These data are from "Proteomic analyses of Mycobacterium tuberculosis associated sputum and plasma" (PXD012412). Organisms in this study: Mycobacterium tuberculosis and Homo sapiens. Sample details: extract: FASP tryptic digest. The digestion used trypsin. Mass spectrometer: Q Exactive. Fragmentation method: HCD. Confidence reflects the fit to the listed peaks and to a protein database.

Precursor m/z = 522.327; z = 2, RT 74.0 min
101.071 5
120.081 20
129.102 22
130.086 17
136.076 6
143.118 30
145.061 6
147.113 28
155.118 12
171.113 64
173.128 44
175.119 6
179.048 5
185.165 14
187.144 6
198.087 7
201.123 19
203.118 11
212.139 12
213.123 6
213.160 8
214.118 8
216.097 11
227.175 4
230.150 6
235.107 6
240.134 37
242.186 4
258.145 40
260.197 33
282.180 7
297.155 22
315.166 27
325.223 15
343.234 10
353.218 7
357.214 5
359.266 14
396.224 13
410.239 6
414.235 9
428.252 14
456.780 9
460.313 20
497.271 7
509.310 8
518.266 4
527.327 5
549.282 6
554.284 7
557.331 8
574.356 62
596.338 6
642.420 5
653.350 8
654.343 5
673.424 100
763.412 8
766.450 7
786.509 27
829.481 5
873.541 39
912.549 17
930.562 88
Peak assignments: 147.113 (y1+); 260.197 (y2+); 359.266 (y3+); 460.313 (y4+); 574.356 (y5+); 673.424 (y6+); 786.509 (y7+); 873.541 (y8+); 930.562 (y9+); 171.113 (b2+); 258.145 (b3+); 129.102 (y1-H2O+); 130.086 (y1-NH3+); 242.186 (y2-H2O+); 557.331 (y5-NH3+); 912.549 (y9-H2O+); 456.780 (y9-H2O++); 240.134 (b3-H2O+); 353.218 (b4-H2O+); 766.450 (b8-H2O+); 143.118 (a2+); 230.150 (a3+); 145.061 (int. GS); 173.128 (int. SL-CO); 185.165 (int. LV-CO); 198.087 (int. NT-H2O); 201.123 (int. SL); 213.160 (int. LV); 214.118 (int. VN); 216.097 (int. NT); 297.155 (int. VNT-H2O); 315.166 (int. VNT); 357.214 (int. GSLV); 414.235 (int. SLVN); 428.252 (int. LVNT)
Plausible peptides:
1. LGSLVNTVLK (almost certain, 99%)
Explained intensity: 79%; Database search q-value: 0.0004; Observed mass: 1042.639 Da; Specificity: one end was not made by the enzyme; Order not fixed by the main ion series: none